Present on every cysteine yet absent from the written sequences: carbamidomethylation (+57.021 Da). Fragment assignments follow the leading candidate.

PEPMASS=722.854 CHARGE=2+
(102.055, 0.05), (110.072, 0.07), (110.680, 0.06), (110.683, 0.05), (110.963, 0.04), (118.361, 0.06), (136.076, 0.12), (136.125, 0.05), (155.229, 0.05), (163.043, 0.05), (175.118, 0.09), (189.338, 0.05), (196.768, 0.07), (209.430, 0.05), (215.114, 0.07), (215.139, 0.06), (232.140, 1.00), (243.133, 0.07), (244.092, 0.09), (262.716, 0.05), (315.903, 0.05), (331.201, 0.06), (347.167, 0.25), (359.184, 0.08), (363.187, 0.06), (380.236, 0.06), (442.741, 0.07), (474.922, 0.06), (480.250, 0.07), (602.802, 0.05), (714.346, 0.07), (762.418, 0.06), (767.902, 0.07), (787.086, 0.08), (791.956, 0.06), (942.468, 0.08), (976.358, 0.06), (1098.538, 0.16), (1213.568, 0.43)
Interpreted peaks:
175.118: y1
232.140: y2
347.167: y3
359.184: y6^2
480.250: y8^2
244.092: b3
1098.538: b10
1213.568: b11
215.114: y2-NH3
942.468: y8-NH3
714.346: precursor-NH3^2
215.139: int. EL-CO
243.133: int. EL
102.055: imm(E)
Suggested sequence: GGELELEVRDDGR
ID confidence: 0.99
Elemental formula: C58H97N19O24; Theoretical neutral mass: 1443.6954 Da; Cleavages seen: 6 of 12; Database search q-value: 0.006; Source protein: Phenazine biosynthesis like protein domain containing (LOC127351116, A0A8P4KPN2); Protein positions: 262-274; Organism: Dicentrarchus labrax; Neutral mass: 1443.693 Da

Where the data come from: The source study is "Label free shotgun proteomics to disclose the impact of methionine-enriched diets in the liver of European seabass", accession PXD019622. Taxonomy: Dicentrarchus labrax. Conditions of this sample: material: liver; time: 85 days of feeding. Proteolysis: trypsin. For these measurements the instrument was Q Exactive.